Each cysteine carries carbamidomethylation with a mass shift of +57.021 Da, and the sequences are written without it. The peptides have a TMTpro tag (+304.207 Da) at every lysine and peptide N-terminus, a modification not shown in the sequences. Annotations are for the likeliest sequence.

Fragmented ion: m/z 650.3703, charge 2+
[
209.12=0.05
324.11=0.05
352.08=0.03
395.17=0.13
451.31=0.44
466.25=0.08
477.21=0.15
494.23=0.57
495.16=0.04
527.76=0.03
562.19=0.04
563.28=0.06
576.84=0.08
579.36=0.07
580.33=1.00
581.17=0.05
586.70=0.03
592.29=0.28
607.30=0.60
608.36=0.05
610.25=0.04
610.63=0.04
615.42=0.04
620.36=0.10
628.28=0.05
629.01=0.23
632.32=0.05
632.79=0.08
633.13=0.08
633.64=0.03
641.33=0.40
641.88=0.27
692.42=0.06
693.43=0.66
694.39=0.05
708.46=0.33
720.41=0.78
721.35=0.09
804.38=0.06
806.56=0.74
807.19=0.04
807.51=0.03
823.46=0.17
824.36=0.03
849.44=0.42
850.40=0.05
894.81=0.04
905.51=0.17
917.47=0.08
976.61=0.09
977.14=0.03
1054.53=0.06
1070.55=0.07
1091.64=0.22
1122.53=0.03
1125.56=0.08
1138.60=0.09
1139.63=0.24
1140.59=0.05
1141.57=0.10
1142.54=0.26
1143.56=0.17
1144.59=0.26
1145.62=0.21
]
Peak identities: 708.46 = y6, 823.46 = y7, 477.21 = b2, 592.29 = b3, 804.38 = b5, 917.47 = b6, 1054.53 = b7, 1125.56 = b8, 641.33 = prec-H2O²⁺, 824.36 = y7 isotope
Best match: GDDLVLHAR, near certain, 99%
Elemental formula: C50[13C]7H95N15[15N]2O17; Precursor mass error: -0.5 ppm; Cleavages seen: 6 of 8; From protein: L-fuco-beta-pyranose dehydrogenase (KY5_5650, A0A291QGI6); Protein positions: 25-33; Measured neutral mass: 1298.726 Da

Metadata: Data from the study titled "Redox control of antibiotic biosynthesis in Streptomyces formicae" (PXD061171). organism=Streptomyces formicae. The sample: material: whole-cell biomass; medium: SFM agar; time: 5 days growth. The peptides come from proteins digested with trypsin. Fragmentation by CID; spectra measured on Orbitrap Eclipse. Low-resolution MS/MS; allow 0.5 m/z on fragment masses.